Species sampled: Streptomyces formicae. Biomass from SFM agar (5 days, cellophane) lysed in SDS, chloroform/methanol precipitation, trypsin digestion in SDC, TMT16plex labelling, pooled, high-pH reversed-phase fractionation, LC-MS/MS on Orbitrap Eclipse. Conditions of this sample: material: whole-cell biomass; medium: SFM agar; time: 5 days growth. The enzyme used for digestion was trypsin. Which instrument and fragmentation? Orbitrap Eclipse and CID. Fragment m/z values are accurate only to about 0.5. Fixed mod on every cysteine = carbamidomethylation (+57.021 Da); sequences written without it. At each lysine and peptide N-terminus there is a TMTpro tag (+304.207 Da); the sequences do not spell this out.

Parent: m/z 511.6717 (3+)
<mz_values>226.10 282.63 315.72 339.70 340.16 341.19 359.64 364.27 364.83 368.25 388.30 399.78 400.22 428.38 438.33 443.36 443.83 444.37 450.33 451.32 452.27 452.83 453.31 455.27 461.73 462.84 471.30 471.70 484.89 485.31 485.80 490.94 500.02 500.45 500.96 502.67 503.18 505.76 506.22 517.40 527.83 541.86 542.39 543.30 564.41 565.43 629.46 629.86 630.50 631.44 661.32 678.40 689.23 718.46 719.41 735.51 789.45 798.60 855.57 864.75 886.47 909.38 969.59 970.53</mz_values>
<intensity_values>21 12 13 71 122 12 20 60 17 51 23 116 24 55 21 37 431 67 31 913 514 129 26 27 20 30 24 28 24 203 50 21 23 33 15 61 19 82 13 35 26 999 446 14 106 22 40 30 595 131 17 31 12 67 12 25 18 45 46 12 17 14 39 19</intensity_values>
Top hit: LVIPAGNLK (firm)
Mods: only the fixed ones; Precursor error: -0.9 ppm; Explained intensity: 60%; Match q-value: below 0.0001; Taxon: Streptomyces formicae; Precursor neutral mass: 1531.993 Da; Residues the ladder does not order: L1-V2
Ion assignments: 541.86 [b8++]; 451.32 [y1]; 630.50 [b3]; 485.31 [b7++]; 631.44 [b3 isotope]; 340.16 [y3++]; 399.78 [b5++]; 564.41 [y2]; 505.76 [precursor-H2O+++]; 718.46 [y4-NH3]; 364.27 [b4++]; 428.38 [b6++]; 368.25 [y4++]; 855.57 [b6]; 798.60 [b5]; 969.59 [b7]; 517.40 [b2]; 678.40 [y3]; 735.51 [y4]; 565.43 [y2 isotope]; 970.53 [b7 isotope]; 719.41 [y4-NH3 isotope]